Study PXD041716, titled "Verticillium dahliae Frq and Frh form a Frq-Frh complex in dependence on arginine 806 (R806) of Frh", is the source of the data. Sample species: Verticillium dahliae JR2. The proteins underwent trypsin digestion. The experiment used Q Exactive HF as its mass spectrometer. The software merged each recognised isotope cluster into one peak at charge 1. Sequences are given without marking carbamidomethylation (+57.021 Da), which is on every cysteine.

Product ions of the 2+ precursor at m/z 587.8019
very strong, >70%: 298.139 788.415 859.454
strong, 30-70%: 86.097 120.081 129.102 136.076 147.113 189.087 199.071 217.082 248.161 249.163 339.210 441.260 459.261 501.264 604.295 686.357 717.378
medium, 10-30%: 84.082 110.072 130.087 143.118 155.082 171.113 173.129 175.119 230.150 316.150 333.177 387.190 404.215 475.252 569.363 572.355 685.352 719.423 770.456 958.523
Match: DTVAALEAAGEK
Confidence: 99%
Runners-up: none
Modified residues: none | Monoisotopic mass: 1173.5877 Da | Precursor mass error: +1.3 ppm | Intensity explained: 60% | Protein match: ATP-grasp domain-containing protein (BJF96_g4621, A0A2J8EQ78) | Position in protein: 760-771 | Measured neutral mass: 1173.589 Da
Interpreted peaks:
84.082: imm K-NH3
86.097: imm L/I
129.102: y1-H2O
130.087: y1-NH3
143.118: VA-CO internal
147.113: y1
171.113: VA internal
189.087: a2
199.071: b2-H2O
217.082: b2
298.139: b3-H2O
316.150: b3
333.177: y3
387.190: b4
404.215: y4
475.252: y5
604.295: y6
717.378: y7
788.415: y8
859.454: y9
958.523: y10